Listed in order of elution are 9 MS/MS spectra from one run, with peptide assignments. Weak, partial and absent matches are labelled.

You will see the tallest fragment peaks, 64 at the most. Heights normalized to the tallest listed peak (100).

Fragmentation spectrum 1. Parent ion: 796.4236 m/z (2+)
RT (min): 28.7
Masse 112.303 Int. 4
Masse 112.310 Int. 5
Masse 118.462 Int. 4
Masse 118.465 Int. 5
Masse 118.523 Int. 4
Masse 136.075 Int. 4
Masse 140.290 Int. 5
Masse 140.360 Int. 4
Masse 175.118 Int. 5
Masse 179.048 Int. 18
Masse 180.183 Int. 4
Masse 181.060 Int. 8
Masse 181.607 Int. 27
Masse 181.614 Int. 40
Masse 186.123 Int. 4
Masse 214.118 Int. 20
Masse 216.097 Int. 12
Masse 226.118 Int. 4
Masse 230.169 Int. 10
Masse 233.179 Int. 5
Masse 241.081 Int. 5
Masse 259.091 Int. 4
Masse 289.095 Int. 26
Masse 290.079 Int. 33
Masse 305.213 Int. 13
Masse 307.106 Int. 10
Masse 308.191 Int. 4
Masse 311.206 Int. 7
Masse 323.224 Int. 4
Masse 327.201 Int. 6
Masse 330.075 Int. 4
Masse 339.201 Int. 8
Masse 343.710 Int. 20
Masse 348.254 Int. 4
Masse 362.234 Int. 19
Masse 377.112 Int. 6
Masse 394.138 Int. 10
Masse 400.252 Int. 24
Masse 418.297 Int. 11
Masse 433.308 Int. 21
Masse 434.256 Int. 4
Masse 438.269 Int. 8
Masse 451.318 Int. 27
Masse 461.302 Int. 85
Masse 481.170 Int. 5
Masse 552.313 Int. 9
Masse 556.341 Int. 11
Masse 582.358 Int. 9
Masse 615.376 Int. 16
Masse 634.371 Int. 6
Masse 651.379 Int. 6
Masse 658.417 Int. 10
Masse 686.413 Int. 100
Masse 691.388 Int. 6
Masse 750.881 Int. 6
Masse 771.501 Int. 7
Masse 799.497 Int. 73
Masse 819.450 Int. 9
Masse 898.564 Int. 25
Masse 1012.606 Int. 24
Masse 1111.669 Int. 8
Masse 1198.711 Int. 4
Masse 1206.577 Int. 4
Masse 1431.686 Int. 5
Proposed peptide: (tmtpro)-GVPGAIVNVSSQC(cam)
ID confidence: very high, 99%
PTMs: a TMTpro tag on the N-terminus and carbamidomethylation on C13; Protein match: L-xylulose reductase (DCXR, Q7Z4W1); Protein positions: 126-138; Precursor neutral mass: 1590.833 Da
Ion assignments:
  179.048 y1
  186.123 VN-CO internal
  214.118 VN internal
  216.097 SQ internal
  226.118 PGA internal
  289.095 y2-H2O
  290.079 y2-NH3
  305.213 whole tag
  307.106 y2
  327.201 IVN internal
  339.201 PGAI internal
  362.234 b1
  377.112 y3-NH3
  394.138 y3
  433.308 a2
  438.269 PGAIV internal
  461.302 b2
  481.170 y4
  552.313 PGAIVN internal
  615.376 b4
  658.417 a5
  686.413 b5
  771.501 a6
  799.497 b6
  898.564 b7
  1012.606 b8
  1111.669 b9
  1198.711 b10

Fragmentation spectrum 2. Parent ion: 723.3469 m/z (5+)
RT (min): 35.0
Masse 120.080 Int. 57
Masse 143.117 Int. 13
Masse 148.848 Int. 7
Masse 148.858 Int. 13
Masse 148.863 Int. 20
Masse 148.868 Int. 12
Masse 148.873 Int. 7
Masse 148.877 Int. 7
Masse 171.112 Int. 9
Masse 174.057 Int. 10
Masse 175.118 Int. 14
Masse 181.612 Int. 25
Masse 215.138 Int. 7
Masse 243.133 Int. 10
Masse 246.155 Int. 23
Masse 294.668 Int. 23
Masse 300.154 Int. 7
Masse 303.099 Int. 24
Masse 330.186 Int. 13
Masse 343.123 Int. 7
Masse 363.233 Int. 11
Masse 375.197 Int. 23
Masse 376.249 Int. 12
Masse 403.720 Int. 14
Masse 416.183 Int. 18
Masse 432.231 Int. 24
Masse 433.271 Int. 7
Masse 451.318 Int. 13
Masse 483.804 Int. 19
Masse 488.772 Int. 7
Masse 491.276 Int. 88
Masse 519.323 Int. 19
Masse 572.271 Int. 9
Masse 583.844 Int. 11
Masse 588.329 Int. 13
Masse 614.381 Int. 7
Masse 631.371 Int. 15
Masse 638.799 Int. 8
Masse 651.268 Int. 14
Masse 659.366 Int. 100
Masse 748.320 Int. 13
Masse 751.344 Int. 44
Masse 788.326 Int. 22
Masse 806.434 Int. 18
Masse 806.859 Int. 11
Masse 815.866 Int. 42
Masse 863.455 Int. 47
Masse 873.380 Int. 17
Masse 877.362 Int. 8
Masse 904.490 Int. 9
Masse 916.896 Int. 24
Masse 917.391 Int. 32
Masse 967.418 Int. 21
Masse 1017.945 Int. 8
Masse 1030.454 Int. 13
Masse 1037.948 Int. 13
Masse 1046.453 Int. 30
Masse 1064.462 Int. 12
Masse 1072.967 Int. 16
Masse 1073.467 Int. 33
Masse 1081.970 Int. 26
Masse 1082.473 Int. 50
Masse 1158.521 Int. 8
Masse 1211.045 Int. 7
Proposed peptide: (tmtpro)-ADPAFGLESSGIAGTTSDEPERIEESGNDEAR picked at isotope +1
ID confidence: high, 90%
PTMs: a TMTpro tag on the N-terminus; Protein match: SWI/SNF complex subunit SMARCC2 (SMARCC2, Q8TAQ2); Protein positions: 729-760; Precursor neutral mass: 3611.698 Da (M+1 peak)
Ion assignments:
  120.080 immonium F
  143.117 GL-CO internal
  171.112 GL internal
  175.118 y1
  215.138 LE-CO internal
  243.133 LE internal
  246.155 y2
  300.154 GLE internal
  375.197 y3
  376.249 b1
  491.276 b2
  588.329 b3
  631.371 a4
  659.366 b4
  748.320 y7
  751.344 y13²⁺
  806.434 b5
  806.859 y14-H2O²⁺
  815.866 y14²⁺
  863.455 b6
  873.380 y15²⁺
  877.362 y8
  916.896 y16²⁺
  917.391 y16²⁺ iso1
  967.418 y17²⁺
  1017.945 y18²⁺
  1037.948 y19-NH3²⁺
  1046.453 y19²⁺
  1072.967 y20-H2O²⁺
  1073.467 y20-NH3²⁺
  1081.970 y20²⁺
  1082.473 y20²⁺ iso1

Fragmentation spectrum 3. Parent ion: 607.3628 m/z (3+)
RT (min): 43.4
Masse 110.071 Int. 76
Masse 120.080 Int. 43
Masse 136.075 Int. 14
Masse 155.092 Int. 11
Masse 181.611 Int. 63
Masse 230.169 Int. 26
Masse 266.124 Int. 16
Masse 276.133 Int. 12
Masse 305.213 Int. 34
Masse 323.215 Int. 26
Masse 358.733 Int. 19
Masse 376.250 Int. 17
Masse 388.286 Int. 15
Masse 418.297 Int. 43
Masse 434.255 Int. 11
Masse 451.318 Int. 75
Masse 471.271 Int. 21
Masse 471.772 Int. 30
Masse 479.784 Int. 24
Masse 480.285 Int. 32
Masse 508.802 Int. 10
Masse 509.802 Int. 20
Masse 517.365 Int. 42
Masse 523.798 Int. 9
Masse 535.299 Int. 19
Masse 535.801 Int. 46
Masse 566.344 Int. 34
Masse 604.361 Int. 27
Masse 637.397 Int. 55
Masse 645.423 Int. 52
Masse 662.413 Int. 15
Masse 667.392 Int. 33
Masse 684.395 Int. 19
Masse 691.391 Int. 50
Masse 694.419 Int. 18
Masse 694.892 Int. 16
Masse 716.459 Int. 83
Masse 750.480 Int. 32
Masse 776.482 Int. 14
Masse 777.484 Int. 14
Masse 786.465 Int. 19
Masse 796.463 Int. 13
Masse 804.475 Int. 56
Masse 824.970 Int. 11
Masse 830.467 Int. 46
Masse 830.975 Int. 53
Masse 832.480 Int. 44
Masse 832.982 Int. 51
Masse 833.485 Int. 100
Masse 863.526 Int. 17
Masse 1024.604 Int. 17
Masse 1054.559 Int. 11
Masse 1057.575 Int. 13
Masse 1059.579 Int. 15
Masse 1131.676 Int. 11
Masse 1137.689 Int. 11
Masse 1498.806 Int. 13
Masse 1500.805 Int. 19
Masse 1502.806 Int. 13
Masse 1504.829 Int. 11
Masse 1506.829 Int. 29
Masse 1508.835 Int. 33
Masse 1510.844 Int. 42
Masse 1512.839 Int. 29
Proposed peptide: (tmtpro)-AIDSIHQLWK(tmtpro) picked at isotope +1
ID confidence: very high, 99%
PTMs: a TMTpro tag on the N-terminus and a TMTpro tag on K10; Protein match: Histone-lysine N-methyltransferase, H3 lysine-79 specific (DOT1L, Q8TEK3); Protein positions: 81-90; Precursor neutral mass: 1819.067 Da (M+1 peak)
Ion assignments:
  110.071 immonium H
  305.213 whole tag
  376.250 b1
  451.318 y1
  471.271 b6²⁺
  471.772 b6²⁺ iso1
  535.299 b7²⁺
  535.801 b7²⁺ iso1
  604.361 b3
  637.397 y2
  691.391 b4
  750.480 y3
  776.482 a5
  777.484 a5 iso1
  786.465 b5-H2O
  804.475 b5

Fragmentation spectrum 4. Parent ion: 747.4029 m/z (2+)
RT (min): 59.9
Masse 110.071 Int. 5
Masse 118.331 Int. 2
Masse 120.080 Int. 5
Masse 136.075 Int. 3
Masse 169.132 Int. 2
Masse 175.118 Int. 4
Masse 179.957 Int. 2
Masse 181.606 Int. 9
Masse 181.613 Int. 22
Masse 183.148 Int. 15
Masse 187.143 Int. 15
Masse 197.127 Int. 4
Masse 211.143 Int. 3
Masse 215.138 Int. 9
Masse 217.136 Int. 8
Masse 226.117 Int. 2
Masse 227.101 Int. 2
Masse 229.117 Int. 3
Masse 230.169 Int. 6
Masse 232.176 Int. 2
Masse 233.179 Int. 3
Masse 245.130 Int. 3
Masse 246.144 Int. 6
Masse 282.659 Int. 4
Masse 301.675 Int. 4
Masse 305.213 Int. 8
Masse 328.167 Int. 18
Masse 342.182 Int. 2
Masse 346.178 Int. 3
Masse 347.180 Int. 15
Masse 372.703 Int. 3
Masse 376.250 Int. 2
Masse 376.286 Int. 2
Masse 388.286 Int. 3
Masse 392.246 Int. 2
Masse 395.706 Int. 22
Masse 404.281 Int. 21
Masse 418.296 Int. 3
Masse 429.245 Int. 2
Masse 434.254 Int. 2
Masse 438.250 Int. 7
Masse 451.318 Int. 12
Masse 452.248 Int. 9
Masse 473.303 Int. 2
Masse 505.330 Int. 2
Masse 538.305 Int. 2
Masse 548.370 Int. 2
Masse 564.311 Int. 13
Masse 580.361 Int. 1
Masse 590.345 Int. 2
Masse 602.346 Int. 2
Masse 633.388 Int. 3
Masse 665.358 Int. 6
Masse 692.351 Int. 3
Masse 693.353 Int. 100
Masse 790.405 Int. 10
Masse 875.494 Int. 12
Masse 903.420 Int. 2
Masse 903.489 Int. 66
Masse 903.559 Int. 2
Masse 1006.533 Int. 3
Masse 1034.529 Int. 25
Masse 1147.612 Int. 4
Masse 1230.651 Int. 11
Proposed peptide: (tmtpro)-VC(cam)EPIMLTIN
ID confidence: very high, 99%
PTMs: a TMTpro tag on the N-terminus and carbamidomethylation on C2; Protein match: Structural maintenance of chromosomes protein 5 (SMC5, Q8IY18); Protein positions: 481-490; Precursor neutral mass: 1492.791 Da
Ion assignments:
  183.148 PI-CO internal
  187.143 LT-CO internal
  197.127 LT-H2O internal
  211.143 PI internal
  215.138 LT internal
  217.136 IM-CO internal
  227.101 EP internal
  229.117 y2-NH3
  245.130 IM internal
  246.144 y2
  305.213 whole tag
  328.167 MLT-H2O internal
  342.182 PIM internal
  346.178 MLT internal
  376.286 a1
  404.281 b1
  564.311 b2
  665.358 a3
  693.353 b3
  790.405 b4
  875.494 a5
  903.489 b5
  1006.533 a6
  1034.529 b6
  1147.612 b7
  1230.651 b8-H2O

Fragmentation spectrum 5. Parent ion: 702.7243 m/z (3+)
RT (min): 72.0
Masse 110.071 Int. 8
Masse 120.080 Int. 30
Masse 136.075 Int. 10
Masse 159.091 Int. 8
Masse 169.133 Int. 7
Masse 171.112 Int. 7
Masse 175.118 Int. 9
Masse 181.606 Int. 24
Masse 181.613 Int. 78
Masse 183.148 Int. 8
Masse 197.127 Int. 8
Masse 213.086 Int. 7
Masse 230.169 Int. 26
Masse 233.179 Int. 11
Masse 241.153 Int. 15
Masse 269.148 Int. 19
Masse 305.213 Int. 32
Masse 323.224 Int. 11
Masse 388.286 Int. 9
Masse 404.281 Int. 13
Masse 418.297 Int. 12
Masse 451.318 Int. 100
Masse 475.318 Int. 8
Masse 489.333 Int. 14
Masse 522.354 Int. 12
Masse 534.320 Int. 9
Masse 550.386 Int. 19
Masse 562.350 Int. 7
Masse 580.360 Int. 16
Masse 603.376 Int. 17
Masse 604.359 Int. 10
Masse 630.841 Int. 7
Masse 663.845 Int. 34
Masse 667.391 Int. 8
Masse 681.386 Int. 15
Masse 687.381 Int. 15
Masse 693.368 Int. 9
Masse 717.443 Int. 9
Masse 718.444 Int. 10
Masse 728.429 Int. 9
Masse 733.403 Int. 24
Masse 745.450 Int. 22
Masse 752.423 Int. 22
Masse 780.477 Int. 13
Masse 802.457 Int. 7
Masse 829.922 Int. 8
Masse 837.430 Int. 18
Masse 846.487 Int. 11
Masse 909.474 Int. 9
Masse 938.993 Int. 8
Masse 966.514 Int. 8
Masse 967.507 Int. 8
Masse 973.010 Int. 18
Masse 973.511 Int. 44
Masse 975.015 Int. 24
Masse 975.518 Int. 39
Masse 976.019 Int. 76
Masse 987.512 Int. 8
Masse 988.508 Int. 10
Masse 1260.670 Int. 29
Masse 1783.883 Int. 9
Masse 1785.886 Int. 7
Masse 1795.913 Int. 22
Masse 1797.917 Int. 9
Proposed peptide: (tmtpro)-GLEEIPVFDISEK(tmtpro) + a sodium ion in place of a proton (+21.982 Da) (site open)
ID confidence: high, 90%
Protein match: Telomere-associated protein RIF1 (RIF1, Q5UIP0); Protein positions: 2370-2382; Precursor neutral mass: 2105.151 Da
Ion assignments:
  120.080 immonium F
  305.213 whole tag
  451.318 y1
  475.318 b2
  562.350 y2-H2O
  580.360 y2
  604.359 b3
  630.841 y8²⁺
  667.391 y3
  687.381 y9²⁺
  733.403 b4
  780.477 y4
  846.487 b5
  1260.670 y8

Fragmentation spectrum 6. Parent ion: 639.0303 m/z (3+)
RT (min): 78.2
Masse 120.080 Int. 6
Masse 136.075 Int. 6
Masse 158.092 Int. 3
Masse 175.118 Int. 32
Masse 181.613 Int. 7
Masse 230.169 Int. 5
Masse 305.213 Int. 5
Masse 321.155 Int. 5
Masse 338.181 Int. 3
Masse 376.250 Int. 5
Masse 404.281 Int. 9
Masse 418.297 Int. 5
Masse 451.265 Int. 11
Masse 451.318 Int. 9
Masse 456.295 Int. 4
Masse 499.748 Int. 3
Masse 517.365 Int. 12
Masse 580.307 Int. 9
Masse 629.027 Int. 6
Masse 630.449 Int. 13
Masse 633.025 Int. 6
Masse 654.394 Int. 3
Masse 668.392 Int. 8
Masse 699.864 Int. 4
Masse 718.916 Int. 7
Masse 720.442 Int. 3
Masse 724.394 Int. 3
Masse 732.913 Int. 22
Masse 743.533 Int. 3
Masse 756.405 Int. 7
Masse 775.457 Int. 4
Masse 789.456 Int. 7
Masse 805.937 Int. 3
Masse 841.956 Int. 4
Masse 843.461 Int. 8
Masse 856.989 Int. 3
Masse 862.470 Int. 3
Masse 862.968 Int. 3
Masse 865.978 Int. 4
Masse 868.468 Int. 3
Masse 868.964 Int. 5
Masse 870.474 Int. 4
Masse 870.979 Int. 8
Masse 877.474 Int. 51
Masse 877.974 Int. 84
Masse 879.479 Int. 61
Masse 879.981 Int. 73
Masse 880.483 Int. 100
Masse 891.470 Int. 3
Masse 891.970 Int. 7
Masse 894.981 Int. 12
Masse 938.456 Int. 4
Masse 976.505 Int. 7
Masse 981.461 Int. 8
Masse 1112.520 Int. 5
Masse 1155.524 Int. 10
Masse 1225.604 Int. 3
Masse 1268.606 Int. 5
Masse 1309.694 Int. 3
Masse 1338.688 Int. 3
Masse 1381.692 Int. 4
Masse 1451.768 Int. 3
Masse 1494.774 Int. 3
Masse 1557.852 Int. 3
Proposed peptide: (tmtpro)-VLLLSSPGLEELYR with a sodium ion in place of a proton (+21.982 Da); the site is not settled
ID confidence: high, 90%
Protein match: Cell cycle and apoptosis regulator protein 2 (CCAR2, Q8N163); Protein positions: 310-323; Precursor neutral mass: 1914.069 Da
Ion assignments:
  136.075 immonium Y
  158.092 y1-NH3
  175.118 y1
  305.213 whole tag
  321.155 y2-NH3
  338.181 y2
  404.281 b1
  451.265 y3
  499.748 y8²⁺
  517.365 b2
  580.307 y4
  630.449 b3
  633.025 parent-H2O³⁺
  699.864 y12²⁺
  743.533 b4
  756.405 y13²⁺
  981.461 y8-NH3
  1155.524 y10-NH3
  1268.606 y11-NH3
  1381.692 y12-NH3
  1494.774 y13-NH3

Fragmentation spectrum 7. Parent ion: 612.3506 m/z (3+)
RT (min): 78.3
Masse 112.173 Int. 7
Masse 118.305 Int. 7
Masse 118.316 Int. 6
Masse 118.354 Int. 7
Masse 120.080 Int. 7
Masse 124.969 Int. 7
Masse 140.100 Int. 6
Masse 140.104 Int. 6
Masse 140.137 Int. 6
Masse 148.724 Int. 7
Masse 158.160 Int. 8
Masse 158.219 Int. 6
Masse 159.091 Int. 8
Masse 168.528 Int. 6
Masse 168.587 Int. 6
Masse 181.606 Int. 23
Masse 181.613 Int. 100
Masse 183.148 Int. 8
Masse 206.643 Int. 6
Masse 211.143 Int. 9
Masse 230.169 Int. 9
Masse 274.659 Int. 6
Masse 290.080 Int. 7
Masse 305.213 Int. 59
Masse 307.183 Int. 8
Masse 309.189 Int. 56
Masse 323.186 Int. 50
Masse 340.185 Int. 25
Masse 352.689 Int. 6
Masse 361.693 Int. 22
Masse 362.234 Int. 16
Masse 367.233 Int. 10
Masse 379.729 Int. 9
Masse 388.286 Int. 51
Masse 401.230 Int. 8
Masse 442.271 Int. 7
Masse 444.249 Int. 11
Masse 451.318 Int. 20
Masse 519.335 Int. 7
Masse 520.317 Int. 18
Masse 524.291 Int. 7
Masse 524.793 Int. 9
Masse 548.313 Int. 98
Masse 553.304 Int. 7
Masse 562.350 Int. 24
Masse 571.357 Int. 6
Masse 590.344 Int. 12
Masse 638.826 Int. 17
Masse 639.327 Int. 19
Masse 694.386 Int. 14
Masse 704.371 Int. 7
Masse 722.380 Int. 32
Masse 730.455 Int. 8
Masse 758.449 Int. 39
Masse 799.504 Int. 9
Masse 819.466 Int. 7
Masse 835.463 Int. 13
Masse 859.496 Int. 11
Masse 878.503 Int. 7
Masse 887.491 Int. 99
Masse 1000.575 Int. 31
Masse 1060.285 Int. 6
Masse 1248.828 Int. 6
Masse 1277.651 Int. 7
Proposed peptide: (tmtpro)-GWPLELLC(cam)E(-h2o)K(tmtpro)
ID confidence: low, 60%
Not ruled out: (tmtpro)-GWPLELIC(cam)E(-h2o)K(tmtpro) (very low, 30%)
These differ only by I and L, which have the same mass.
Precursor neutral mass: 1834.030 Da
Ion assignments for the first candidate:
  159.091 immonium W
  305.213 whole tag
  340.185 PLE internal
  352.689 y3-H2O²⁺
  361.693 y3²⁺
  362.234 b1
  451.318 y1
  520.317 a2
  548.313 b2
  562.350 y2
  704.371 y3-H2O
  722.380 y3
  730.455 a4
  758.449 b4
  835.463 y4
  859.496 a5
  887.491 b5
  1000.575 b6

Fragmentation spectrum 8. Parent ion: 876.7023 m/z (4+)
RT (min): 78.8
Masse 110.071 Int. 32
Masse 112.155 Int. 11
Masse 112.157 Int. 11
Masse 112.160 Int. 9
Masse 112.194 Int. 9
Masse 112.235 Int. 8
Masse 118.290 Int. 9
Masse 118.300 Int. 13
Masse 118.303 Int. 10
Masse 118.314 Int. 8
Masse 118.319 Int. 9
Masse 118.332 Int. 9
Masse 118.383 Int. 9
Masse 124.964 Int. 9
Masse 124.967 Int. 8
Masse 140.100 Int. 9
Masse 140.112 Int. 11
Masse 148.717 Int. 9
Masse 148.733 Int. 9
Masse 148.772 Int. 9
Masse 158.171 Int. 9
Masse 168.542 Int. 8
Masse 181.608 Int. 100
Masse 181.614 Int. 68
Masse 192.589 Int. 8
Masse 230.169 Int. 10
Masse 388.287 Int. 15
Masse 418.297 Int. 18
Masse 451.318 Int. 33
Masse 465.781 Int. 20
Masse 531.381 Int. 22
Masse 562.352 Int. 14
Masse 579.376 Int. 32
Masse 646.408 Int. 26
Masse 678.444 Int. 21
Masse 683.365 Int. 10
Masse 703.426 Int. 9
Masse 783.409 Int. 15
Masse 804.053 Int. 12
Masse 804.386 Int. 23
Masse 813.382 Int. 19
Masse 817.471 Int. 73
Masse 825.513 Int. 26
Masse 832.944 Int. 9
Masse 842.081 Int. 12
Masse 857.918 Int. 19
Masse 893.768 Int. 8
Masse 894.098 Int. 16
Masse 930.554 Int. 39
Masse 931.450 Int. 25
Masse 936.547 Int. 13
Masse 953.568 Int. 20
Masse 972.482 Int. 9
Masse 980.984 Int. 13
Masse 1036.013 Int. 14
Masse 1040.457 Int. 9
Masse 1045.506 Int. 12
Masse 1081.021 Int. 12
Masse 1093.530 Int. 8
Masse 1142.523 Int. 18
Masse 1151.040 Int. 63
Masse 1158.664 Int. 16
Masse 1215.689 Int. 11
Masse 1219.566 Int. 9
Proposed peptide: (tmtpro)-LLDGNLLDGQAEVFGSDDDHIQFVQK(tmtpro) with a sodium ion in place of a proton (+21.982 Da) (unlocalised)
ID confidence: high, 90%
Protein match: Influenza virus NS1A-binding protein (IVNS1ABP, Q9Y6Y0); Protein positions: 231-256; Precursor neutral mass: 3502.780 Da
Ion assignments:
  110.071 immonium H
  418.297 b1
  451.318 y1
  531.381 b2
  562.352 y2-NH3
  579.376 y2
  646.408 b3
  678.444 y3
  703.426 b4
  817.471 b5
  825.513 y4
  857.918 y12²⁺
  930.554 b6
  931.450 y13²⁺
  936.547 y5-NH3
  953.568 y5
  980.984 y14²⁺
  1045.506 y15²⁺
  1081.021 y16²⁺
  1158.664 b8
  1215.689 b9
  1219.566 b20²⁺

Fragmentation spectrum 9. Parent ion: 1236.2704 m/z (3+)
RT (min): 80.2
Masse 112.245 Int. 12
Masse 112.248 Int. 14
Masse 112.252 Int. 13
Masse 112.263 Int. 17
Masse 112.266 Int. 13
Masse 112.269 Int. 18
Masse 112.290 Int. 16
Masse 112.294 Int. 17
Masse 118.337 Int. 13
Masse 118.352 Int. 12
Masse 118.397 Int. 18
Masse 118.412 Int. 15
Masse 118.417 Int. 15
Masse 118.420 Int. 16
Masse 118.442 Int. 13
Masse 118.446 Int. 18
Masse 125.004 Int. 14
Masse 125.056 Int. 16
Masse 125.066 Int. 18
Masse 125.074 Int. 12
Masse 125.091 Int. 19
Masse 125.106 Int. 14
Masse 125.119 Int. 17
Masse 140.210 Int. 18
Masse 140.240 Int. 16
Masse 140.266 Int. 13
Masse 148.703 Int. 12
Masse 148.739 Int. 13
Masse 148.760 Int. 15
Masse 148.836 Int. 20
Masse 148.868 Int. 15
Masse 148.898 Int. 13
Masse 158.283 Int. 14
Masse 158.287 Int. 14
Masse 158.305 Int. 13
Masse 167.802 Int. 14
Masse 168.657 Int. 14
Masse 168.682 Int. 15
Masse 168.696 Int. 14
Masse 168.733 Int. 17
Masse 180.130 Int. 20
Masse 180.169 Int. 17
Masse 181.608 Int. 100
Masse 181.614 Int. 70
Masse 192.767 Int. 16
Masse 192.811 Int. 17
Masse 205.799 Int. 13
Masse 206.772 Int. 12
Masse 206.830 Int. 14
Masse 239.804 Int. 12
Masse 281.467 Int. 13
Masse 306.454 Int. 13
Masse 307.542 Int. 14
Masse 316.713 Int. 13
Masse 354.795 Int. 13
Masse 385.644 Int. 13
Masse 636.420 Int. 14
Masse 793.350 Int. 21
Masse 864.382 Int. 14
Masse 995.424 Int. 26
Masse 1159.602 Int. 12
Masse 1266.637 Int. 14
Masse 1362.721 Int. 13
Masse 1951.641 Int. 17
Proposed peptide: (tmtpro)-EDEDAMPLIGPETLVC(cam)HEVDLDDLDEK(tmtpro) picked at isotope +1
ID confidence: low, 60%
Precursor neutral mass: 3705.789 Da (M+1 peak)
Ion assignments:
  793.350 b4
  864.382 b5
  995.424 b6
  1266.637 y8

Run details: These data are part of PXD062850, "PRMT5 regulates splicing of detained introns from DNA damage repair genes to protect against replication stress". Organism of origin: Homo sapiens. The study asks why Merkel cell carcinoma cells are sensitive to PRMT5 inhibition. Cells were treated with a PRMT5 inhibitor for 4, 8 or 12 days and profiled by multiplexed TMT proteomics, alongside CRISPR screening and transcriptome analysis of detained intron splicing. The protease here was trypsin. Measured on Orbitrap Eclipse (HCD).